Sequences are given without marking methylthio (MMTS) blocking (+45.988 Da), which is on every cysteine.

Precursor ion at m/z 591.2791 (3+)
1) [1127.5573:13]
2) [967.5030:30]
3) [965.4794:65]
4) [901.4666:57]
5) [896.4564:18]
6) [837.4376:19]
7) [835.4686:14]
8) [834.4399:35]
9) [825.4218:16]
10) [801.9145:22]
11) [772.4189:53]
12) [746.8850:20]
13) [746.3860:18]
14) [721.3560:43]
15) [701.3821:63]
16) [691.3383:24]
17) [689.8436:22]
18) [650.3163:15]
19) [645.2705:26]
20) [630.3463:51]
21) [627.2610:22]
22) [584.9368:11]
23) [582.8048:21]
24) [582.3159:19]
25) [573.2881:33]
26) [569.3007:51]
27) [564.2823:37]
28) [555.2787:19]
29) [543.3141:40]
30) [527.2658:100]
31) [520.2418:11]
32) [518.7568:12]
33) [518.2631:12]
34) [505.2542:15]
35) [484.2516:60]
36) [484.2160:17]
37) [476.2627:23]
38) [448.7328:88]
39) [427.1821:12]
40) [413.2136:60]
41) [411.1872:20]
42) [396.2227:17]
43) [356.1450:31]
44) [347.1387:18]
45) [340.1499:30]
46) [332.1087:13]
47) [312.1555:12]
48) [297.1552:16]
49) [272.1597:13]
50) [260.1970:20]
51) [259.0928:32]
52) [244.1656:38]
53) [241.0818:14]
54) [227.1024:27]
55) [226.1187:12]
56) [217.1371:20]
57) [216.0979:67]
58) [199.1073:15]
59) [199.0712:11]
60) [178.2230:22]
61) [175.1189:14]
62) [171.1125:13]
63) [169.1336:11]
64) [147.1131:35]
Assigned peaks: [(147.11, "y(1)+"), (244.17, "y(2)+"), (543.31, "y(5)+"), (272.16, "y(5)++"), (630.35, "y(6)+"), (701.38, "y(7)+"), (772.42, "y(8)+"), (901.47, "y(9)+"), (1127.56, "y(11)+"), (564.28, "y(11)++"), (505.25, "y(15)+++"), (259.09, "b(2)+"), (645.27, "b(6)+"), (555.28, "y(11)-H2O++"), (241.08, "b(2)-H2O+"), (340.15, "b(3)-H2O+"), (411.19, "b(4)-H2O+"), (627.26, "b(6)-H2O+"), (356.15, "internal-EPE"), (427.18, "internal-PEEA")]
Leading candidate: EEVASEPEEAASPTTPK (0.99)
Mods: none; Calculated mass: 1770.8160 Da; Precursor error: -0.3 ppm; Share of listed intensity explained: 34%; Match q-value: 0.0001; Protein: Nucleolar protein 56 (Nop56, Q9D6Z1); Order not fixed by the main ion series: V3-E6, P7-E8, P13-T15

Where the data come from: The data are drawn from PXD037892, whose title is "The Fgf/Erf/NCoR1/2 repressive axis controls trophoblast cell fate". Sample species: Mus musculus. The sample: strain: TSGFP trophoblast stem cell line; material: trophoblast stem cells; genotype: Tbl1x-3xFlag overexpression; treatment: PD0325901; dose: 3 µM; extract: anti-FLAG co-immunoprecipitation of nuclear extract, on-bead digest; method: Orbitrap Fusion Lumos. Proteins were subjected to digestion with trypsin. Fragmentation technique: HCD.